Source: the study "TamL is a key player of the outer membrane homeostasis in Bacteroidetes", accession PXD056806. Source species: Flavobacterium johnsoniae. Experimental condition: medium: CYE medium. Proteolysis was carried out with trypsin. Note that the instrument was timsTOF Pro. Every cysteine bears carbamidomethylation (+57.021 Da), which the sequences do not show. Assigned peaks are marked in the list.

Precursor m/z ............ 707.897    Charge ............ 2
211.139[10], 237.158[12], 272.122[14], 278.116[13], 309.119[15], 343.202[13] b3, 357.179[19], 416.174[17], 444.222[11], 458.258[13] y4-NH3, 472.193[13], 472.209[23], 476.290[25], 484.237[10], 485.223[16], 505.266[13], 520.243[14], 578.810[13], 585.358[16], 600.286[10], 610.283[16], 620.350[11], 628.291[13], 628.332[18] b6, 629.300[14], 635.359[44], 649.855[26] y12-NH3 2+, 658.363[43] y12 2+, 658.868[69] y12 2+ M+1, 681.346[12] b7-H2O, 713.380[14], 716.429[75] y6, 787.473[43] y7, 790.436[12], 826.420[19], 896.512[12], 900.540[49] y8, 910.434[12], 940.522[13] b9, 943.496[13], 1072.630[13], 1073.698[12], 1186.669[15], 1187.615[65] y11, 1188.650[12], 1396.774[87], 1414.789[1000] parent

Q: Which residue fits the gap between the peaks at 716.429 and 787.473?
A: The match is alanine (A): gap 71.044, residue mass 71.037.

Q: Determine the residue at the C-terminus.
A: The residue is lysine (K).

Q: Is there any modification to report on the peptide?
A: No modifications to list.

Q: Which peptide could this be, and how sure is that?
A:
* VKDGDLALQTNLK [almost certain, 99%]

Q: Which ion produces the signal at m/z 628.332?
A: The peak at m/z 628.332 is b6: the first 6 residues (VKDGDL), charge 1+.

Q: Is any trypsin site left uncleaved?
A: Uncut after K2; total 1.